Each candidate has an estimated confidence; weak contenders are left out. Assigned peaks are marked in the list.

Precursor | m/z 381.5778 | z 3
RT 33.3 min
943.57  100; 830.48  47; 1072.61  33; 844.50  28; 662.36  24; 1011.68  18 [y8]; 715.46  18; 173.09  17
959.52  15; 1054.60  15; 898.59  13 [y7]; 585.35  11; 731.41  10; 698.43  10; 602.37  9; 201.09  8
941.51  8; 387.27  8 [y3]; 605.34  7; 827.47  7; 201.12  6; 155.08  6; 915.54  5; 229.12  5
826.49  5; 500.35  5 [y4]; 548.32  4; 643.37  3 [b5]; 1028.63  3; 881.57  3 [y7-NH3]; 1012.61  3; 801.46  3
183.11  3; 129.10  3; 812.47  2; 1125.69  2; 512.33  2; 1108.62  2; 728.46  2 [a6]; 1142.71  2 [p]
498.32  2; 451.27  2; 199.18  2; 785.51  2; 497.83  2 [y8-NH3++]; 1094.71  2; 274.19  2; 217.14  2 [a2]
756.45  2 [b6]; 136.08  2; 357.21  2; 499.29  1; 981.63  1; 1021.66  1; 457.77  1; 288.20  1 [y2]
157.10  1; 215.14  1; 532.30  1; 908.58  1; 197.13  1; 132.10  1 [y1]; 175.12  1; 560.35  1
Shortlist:
#1 MLRNKLVRL: 0.90
Molecular formula: C50H95N17O11S
Mass error: -0.2 ppm
Matched intensity: 12%
Backbone bonds with an ion: 6 of 8
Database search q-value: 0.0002
Source protein: Chaperone Ric-8A (RIC8A, Q9NPQ8)
Position in protein: 372-380
Measured neutral mass: 1141.712 Da

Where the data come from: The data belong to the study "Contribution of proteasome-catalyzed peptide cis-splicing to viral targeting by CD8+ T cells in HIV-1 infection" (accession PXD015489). Origin (species): Homo sapiens. Sample conditions: strain: C8166; material: T cell line cells; treatment: uninfected; extract: HLA class I-bound peptides (W6/32 immunoprecipitation). The experiment did not involve protease digestion of the sample. The measurements were made on Orbitrap Fusion Lumos.